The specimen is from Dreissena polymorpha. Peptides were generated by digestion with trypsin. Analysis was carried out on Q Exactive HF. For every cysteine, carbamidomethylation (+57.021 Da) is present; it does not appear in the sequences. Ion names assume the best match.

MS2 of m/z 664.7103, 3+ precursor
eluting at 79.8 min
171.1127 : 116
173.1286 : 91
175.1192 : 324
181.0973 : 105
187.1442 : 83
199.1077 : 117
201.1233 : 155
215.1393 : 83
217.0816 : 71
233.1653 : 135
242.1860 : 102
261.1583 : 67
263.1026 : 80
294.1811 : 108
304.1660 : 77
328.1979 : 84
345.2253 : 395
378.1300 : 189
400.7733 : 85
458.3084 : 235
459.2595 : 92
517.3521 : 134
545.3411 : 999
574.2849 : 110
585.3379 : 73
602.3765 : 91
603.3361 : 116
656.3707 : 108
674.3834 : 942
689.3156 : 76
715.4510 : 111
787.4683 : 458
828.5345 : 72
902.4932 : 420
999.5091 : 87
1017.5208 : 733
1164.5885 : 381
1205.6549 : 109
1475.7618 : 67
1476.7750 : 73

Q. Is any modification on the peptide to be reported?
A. None to report.

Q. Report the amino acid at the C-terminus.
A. R, that is, arginine.

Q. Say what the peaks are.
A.
- 175.12: y1 +R
- 345.23: y3 +GI
- 458.31: y4 +I
- 545.34: y5 +S
- 674.38: y6 +E
- 787.47: y7 +L
- 902.49: y8 +D
- 1017.52: y9 +D
- 1164.59: y10 +F
- 1475.76: y13 +PTL
- 242.19: b2 +IK
- 517.35: b4 +KF
- 715.45: b6 +PT
- 828.53: b7 +L
- 1205.65: b10 +FDD
- 603.34: b10++
- 328.20: y3-NH3
- 656.37: y6-H2O
- 999.51: y9-H2O
- 574.28: y10-NH3++
- 171.11: internal IG
- 173.13: internal SI-CO
- 181.10: internal PT-H2O
- 187.14: internal TL-CO
- 199.11: internal PT
- 201.12: internal SI
- 215.14: internal TL
- 217.08: internal ES
- 233.17: internal LF-CO
- 261.16: internal LF
- 263.10: internal FD
- 378.13: internal FDD
- 459.26: internal FPTL
- 689.32: internal PTLFDD
- 1476.78: y13 iso1

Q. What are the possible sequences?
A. IKKFPTLFDDLESIGIR (0.99)

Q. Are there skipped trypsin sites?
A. 2 altogether: after K2 and K3.

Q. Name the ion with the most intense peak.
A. The ion y5 gives the peak at m/z 545.3411; it corresponds to the last 5 residues (SIGIR), charge 1+.

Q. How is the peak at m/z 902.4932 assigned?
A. The ion observed at m/z 902.4932 is y8. It represents the last 8 residues (DLESIGIR), charge 1+.

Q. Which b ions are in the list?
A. b2, b4, b6, b7 and b10.